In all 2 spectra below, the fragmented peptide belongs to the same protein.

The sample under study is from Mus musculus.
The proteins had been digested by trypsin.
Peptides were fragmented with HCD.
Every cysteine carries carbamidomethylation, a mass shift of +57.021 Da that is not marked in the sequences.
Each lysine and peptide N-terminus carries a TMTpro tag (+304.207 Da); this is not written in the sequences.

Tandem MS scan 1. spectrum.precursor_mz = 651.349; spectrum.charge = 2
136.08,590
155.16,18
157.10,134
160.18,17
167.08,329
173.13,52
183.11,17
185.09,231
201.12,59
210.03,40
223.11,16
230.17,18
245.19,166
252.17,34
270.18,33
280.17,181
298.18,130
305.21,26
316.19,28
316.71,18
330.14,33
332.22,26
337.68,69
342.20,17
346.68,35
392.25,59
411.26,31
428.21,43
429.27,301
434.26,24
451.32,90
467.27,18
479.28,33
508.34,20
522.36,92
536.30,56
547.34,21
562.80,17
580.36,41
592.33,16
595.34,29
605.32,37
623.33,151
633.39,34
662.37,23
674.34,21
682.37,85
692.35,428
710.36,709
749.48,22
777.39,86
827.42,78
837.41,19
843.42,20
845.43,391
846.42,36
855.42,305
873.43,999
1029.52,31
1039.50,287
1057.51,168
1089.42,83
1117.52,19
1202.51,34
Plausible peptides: {"SSGSSYPSLL": "99%"}
Fragment assignments: y2 (245.19), y3 (332.22), y4 (429.27), y5 (592.33), b1 (392.25), b2 (479.28), b3 (536.30), b4 (623.33), b5 (710.36), b6 (873.43), b8 (1057.51), y4-H2O (411.26), b4-H2O (605.32), b5-H2O (692.35), b6-H2O (855.42), b8-H2O (1039.50), a4 (595.34), a5 (682.37), a6 (845.43), a8 (1029.52), PS-CO internal (157.10), PS-H2O internal (167.08), SL-CO internal (173.13), SL-H2O internal (183.11), PS internal (185.09), SL internal (201.12), PSL-H2O internal (280.17), PSL internal (298.18), imm(Y) (136.08), whole tag (305.21)

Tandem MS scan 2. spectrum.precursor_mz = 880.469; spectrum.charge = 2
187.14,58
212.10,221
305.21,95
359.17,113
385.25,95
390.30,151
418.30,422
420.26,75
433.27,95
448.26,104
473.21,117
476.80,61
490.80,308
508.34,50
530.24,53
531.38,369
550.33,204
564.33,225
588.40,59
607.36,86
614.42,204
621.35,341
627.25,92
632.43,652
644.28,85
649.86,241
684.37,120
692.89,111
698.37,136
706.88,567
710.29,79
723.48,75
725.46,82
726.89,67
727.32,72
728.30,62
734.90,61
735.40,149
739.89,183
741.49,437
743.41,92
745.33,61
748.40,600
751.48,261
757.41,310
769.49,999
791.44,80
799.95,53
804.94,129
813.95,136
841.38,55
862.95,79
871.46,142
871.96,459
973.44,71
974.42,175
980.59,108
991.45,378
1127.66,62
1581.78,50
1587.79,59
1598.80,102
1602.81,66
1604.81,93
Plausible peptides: {"IITHPNFNGNTLD": "99%"}
Fragment assignments: y9 (991.45), b1 (418.30), b2 (531.38), b3 (632.43), b4 (769.49), b6 (980.59), b6++ (490.80), b7 (1127.66), b7++ (564.33), b8++ (621.35), b9++ (649.86), b10++ (706.88), b11++ (757.41), b12++ (813.95), y9-H2O (973.44), y9-NH3 (974.42), b3-H2O (614.42), b4-H2O (751.48), b10-NH3++ (698.37), b11-H2O++ (748.40), b12-H2O++ (804.94), a1 (390.30), a4 (741.49), p-H2O++ (871.46), p-NH3++ (871.96), PN internal (212.10), PNF internal (359.17), PNFN internal (473.21), PNFNG internal (530.24), PNFNGN internal (644.28), whole tag (305.21)

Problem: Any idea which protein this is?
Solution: Trypsin (P00761, Sus scrofa).

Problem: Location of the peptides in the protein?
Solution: IITHPNFNGNTLD (78-90), SSGSSYPSLL (134-143).

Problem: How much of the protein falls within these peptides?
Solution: Coverage 10% (23/231 residues).